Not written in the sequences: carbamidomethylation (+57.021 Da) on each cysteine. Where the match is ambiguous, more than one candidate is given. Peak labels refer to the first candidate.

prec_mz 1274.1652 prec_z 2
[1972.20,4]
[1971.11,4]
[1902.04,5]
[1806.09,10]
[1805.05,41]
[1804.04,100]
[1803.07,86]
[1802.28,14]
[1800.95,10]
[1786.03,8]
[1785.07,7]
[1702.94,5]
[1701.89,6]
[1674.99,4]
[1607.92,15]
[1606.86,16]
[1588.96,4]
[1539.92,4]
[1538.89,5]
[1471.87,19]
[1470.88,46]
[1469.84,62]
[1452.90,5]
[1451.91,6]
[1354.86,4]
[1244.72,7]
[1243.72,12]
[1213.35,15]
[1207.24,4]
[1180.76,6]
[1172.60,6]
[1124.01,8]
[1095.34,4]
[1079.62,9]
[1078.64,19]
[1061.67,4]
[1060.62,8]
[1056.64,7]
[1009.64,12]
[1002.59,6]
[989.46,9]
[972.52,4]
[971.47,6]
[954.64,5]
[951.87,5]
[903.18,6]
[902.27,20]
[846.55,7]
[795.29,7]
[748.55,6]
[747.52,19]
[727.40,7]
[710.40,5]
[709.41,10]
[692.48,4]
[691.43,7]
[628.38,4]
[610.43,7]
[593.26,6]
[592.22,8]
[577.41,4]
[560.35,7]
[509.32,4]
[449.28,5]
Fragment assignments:
449.28	y5
577.41	y6 +Q
747.52	y8 +GL
846.55	y9 +V
1009.64	y10 +Y
1172.60	y11 +Y
1243.72	y12 +A
1469.84	y14 +PE
1606.86	y15 +H
1803.07	y17 +PV
902.27	y17++
1902.04	y18 +V
1095.34	y21++ +SVT
1078.64	b11
1538.89	b15
1701.89	b16 +Y
1800.95	b17 +V
1971.11	b19 +GL
560.35	y6-NH3
1354.86	y13-H2O
1451.91	y14-H2O
1588.96	y15-H2O
1785.07	y17-H2O
628.38	b7-H2O
727.40	b8-H2O
1060.62	b11-H2O
748.55	y8 13C
1079.62	b11 13C
1244.72	y12 13C
1452.90	y14-H2O 13C
1470.88	y14 13C
1539.92	b15 13C
1607.92	y15 13C
1702.94	b16 13C
1804.04	y17 13C
1972.20	b19 13C
Putative IDs:
#1 STLGSVTVPVHPEAYYVGLQGSTGK [secure, 99%]
Modifications: none
Monoisotopic mass: 2546.3017 Da
Precursor error: +5.6 ppm
Share of listed intensity explained: 70%
Bond coverage: 12 of 24
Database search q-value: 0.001
Order not fixed by the main ion series: S1-G4, S5-T7, P9-V10, P12-E13, G18-L19, G21-K25

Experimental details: Sample details: organism: Myxococcus xanthus; strain: DK1622; material: cell envelope. Protease: trypsin. Instrument and fragmentation method: LTQ Orbitrap Elite, CID. The fragment scans are low resolution (about ±0.5 m/z).